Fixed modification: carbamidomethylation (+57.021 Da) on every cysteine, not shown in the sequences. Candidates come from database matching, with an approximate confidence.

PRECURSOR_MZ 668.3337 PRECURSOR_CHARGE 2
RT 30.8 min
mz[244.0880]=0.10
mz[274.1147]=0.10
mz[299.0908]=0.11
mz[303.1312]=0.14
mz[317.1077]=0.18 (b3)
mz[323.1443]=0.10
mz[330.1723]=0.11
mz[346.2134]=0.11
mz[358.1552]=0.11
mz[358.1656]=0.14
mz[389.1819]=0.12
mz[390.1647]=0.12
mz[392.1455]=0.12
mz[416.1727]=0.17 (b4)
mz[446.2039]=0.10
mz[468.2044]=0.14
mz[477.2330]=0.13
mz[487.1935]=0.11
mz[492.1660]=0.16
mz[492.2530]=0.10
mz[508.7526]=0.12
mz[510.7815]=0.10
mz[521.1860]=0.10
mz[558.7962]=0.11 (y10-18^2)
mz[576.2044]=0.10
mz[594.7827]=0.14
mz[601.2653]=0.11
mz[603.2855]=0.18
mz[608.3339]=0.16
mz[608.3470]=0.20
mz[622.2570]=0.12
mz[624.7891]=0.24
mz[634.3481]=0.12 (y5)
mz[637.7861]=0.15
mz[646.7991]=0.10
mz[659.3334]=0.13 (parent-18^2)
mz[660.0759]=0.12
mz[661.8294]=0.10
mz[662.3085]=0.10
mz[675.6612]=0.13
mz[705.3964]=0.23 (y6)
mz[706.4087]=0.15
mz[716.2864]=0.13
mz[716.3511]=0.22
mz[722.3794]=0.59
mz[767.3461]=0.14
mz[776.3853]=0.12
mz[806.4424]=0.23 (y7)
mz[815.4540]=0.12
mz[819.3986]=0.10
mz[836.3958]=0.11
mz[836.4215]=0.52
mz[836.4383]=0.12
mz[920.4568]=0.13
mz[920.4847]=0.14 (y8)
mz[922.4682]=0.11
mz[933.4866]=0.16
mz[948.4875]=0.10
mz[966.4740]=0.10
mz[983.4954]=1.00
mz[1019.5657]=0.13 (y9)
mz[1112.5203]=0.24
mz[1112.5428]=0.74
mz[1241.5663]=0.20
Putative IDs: {"NSDVNTANIM[+15.9949]LK": "90%"}
PTMs: oxidation on M10 | Calculated mass: 1334.6500 Da | Precursor mass error: +2.1 ppm | Backbone bonds with an ion: 5 of 11 | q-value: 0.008 | Neutral mass: 1334.653 Da

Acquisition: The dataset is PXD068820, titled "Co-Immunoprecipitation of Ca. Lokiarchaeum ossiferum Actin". This one is from Candidatus Lokiarchaeum ossiferum. Recorded for this sample: material: formaldehyde-crosslinked cell lysate; treatment: anti-Lokiactin antibody pull-down; extract: immunoprecipitation, on-bead digest. Protease for the digest: trypsin. The mass spectrometer used for acquisition was timsTOF HT.